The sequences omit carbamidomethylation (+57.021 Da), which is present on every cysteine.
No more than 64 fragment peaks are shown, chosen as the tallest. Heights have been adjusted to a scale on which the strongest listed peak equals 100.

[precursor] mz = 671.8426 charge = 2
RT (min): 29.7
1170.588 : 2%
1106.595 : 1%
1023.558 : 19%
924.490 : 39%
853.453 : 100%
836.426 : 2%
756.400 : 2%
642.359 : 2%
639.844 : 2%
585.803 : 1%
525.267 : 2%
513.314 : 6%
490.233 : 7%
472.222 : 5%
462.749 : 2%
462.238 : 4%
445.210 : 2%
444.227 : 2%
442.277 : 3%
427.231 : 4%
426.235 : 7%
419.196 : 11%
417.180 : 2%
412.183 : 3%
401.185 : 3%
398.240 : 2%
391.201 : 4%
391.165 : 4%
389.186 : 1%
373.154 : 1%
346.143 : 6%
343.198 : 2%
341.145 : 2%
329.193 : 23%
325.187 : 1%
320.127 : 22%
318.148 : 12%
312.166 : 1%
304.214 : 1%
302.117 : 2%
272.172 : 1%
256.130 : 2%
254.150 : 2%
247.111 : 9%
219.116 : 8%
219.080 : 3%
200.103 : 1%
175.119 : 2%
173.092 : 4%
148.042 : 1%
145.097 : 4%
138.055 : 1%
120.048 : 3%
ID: TAM[Oxidation]VAPNEALPGR
Chance of being right: 99%
Other possibilities: none found
Modifications: oxidation on M3
Formula: C56H95N17O19S
Calculated mass: 1341.6711 Da
Error: -0.3 ppm
Bonds covered: 10 of 12
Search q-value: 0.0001
Observed mass: 1341.671 Da
Residues the ladder does not order: T1-A2, P11-G12
Annotated peaks:
175.119	y1
329.193	y3
442.277	y4
513.314	y5
642.359	y6
756.400	y7
853.453	y8
427.231	y8++
924.490	y9
462.749	y9++
1023.558	y10
1170.588	y11
585.803	y11++
173.092	b2
320.127	b3
419.196	b4
490.233	b5
312.166	y3-NH3
836.426	y8-NH3
1106.595	y11-CH4SO
256.130	b3-CH4SO
302.117	b3-H2O
401.185	b4-H2O
426.235	b5-CH4SO
472.222	b5-H2O
145.097	a2
391.201	a4
462.238	a5
639.844	p-CH4SO++
219.080	int. AM[Oxidation]
219.116	int. M[Oxidation]V-CO
247.111	int. M[Oxidation]V
318.148	int. AM[Oxidation]V
341.145	int. PNE
389.186	int. AM[Oxidation]VA
412.183	int. APNE
525.267	int. PNEAL

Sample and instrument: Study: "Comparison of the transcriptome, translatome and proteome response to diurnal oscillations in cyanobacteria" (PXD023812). The sample comes from Synechocystis sp. PCC 6803 substr. GT-I. The peptides result from digestion with trypsin. Fragmentation by HCD; spectra measured on Q Exactive HF.